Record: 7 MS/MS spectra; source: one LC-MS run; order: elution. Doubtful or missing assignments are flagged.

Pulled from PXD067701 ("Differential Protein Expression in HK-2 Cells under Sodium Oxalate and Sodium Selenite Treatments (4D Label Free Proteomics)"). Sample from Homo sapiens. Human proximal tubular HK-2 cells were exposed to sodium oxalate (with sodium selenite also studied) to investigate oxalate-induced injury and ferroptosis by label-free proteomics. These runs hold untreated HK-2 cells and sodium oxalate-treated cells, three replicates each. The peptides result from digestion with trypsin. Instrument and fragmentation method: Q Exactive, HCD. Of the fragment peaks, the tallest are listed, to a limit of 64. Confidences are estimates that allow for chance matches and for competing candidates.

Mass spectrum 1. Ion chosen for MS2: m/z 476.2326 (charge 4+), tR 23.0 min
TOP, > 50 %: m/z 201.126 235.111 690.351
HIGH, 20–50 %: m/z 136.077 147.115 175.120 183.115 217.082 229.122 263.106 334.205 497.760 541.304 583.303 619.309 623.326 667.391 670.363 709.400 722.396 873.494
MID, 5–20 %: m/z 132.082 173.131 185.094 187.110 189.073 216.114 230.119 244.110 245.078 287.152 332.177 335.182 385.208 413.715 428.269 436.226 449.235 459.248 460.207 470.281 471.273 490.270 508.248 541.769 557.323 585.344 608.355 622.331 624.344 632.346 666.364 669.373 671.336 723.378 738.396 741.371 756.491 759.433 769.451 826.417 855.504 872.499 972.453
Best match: GWYDADLSPAGHEEAKR [fairly confident]
Formula: C83H120N24O28; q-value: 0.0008; Protein: Phosphoglycerate mutase 1 (PGAM1, P18669); Taxon: Homo sapiens
Peak assignments:
mz,ion
136.077,imm Y
175.120,y1
216.114,a2
244.110,b2
332.177,y9+++
385.208,y6++
413.715,y7++
449.235,y8++
497.760,y9++
632.346,y5
826.417,y7

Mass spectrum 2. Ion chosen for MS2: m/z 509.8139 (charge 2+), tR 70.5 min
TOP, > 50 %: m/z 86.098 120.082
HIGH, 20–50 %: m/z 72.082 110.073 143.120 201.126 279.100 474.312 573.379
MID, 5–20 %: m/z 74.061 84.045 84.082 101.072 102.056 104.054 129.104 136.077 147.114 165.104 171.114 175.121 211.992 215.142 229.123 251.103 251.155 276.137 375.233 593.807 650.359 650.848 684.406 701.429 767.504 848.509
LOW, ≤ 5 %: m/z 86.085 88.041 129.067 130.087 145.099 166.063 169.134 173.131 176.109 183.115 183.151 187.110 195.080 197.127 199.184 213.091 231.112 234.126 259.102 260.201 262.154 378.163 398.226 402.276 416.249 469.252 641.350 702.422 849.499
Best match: GIFQVVISR [confident]
Formula: C47H79N13O12; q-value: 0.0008; Protein: Sideroflexin-3 (SFXN3, Q9BWM7); Taxon: Homo sapiens
Peak assignments:
mz,ion
72.082,imm V
84.045,imm Q-NH3
86.098,imm L/I
101.072,imm Q
120.082,imm F
143.120,a2
171.114,b2
173.131,internal IS-CO
175.121,y1
183.115,internal IS-H2O
201.126,internal IS
262.154,y2
276.137,internal FQ
375.233,y3
416.249,y7-NH3++
474.312,y4
573.379,y5
684.406,y6-NH3
701.429,y6
848.509,y7

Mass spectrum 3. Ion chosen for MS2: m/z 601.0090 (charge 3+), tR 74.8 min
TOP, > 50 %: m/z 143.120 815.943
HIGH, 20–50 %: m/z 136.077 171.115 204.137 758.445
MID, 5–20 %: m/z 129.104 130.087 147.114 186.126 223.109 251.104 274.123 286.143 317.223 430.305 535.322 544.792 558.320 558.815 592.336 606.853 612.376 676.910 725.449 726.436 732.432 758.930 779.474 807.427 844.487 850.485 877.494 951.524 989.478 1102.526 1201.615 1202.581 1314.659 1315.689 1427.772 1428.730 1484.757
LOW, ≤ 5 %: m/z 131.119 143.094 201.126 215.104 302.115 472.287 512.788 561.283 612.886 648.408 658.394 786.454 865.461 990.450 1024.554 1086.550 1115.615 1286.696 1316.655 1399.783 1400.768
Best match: AVDYENVRPDIVLLGK [confident]
Formula: C81H133N21O25; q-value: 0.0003; Protein: Ornithine aminotransferase, mitochondrial (OAT, P04181); Taxon: Homo sapiens
Peak assignments:
mz,ion
129.104,y1-H2O
130.087,y1-NH3
136.077,imm Y
143.120,a2
147.114,y1
171.115,b2
186.126,y2-H2O
204.137,y2
215.104,internal VD
286.143,b3
317.223,y3
430.305,y4
612.376,y11++
676.910,y12++
758.445,y13++
807.427,y14-NH3++
815.943,y14++
865.461,y15++
1484.757,b13

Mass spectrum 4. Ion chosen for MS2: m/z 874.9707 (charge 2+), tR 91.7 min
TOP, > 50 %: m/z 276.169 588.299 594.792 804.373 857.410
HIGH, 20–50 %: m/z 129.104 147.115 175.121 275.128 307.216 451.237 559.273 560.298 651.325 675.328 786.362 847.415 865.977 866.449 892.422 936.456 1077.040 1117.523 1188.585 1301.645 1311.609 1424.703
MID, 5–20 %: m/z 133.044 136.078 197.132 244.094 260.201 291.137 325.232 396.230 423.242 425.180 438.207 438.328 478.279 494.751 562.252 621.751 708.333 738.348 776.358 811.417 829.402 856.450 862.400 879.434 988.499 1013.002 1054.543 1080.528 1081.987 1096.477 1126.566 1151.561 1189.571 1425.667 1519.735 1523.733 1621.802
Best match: KPVIC[Carbamidomethyl]ATQMLESMIK [leaning]
Peak assignments:
mz,ion
133.044,imm C(cam)
147.115,y1
260.201,y2
307.216,b3-H2O
866.449,precursor-NH3++
1080.528,y9
1151.561,y10
1311.609,y11
1424.703,y12
1523.733,y13

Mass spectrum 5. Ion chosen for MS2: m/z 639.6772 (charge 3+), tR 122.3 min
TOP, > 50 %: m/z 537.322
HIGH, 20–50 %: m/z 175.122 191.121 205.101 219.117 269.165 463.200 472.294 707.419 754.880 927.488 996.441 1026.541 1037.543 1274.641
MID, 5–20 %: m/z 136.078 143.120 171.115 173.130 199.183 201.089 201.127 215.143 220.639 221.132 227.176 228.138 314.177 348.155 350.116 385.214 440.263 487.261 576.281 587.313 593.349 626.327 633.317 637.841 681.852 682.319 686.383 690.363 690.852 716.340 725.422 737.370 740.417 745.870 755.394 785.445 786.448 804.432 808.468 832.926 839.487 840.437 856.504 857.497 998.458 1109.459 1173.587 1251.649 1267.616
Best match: DN[Ammonia-loss]HLLGTFDLTGIPPAPR [leaning]
Peak assignments:
mz,ion
175.122,y1
220.639,y4++
269.165,y5++
350.116,b3
440.263,y4
463.200,b4
537.322,y5
576.281,b5
633.317,b6
681.852,b13-H2O++
682.319,b13-NH3++
690.852,b13++
707.419,y7
716.340,b7-H2O
808.468,y8
996.441,b9
1267.616,b12

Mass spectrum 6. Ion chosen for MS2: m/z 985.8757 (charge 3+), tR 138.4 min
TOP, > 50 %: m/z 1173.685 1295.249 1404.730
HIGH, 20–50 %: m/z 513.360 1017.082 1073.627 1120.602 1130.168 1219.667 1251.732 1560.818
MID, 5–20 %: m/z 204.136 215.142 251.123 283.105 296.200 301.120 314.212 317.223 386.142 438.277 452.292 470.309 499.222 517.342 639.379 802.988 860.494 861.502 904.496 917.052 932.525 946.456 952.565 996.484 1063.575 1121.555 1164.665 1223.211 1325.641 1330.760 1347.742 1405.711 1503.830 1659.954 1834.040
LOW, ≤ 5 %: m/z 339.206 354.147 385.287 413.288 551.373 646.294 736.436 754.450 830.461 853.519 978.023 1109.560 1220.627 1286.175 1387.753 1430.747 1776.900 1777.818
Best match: EEATVPNNKITVVGVGQVGMAC[Carbamidomethyl]AISILGK [fairly confident]
Formula: C127H219N35O41S2; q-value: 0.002; Protein: L-lactate dehydrogenase B chain (LDHB, P07195); Taxon: Homo sapiens
Peak assignments:
mz,ion
204.136,y2
296.200,internal ITV-H2O
314.212,internal ITV
317.223,y3
413.288,y4-NH3
517.342,y5
830.461,y17++
861.502,y8
932.525,y9
1063.575,y10
1120.602,y11
1219.667,y12
1347.742,y13
1404.730,y14
1503.830,y15
1560.818,y16

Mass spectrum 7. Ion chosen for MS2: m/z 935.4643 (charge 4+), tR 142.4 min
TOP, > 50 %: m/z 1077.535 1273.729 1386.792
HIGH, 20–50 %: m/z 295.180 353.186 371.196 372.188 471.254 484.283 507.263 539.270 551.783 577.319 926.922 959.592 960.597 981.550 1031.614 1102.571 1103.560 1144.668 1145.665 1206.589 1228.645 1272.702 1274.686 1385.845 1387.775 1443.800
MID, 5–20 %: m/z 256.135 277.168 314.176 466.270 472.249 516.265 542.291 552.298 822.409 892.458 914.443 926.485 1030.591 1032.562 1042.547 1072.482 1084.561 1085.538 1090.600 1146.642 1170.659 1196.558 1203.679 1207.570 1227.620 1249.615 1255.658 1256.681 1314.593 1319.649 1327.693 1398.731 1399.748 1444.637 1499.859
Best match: K[Carbamyl]IGYNPDTVAFVPISGWNGDNMLEPSANMPWFK [doubtful]
Peak assignments:
mz,ion
507.263,b9-H2O++
516.265,b9++
539.270,y9++
551.783,b10++
577.319,y4
822.409,y6
914.443,b8-H2O
1077.535,y9
1084.561,b10-H2O
1085.538,b10-NH3
1102.571,b10
1206.589,y10
1249.615,b11
1319.649,y11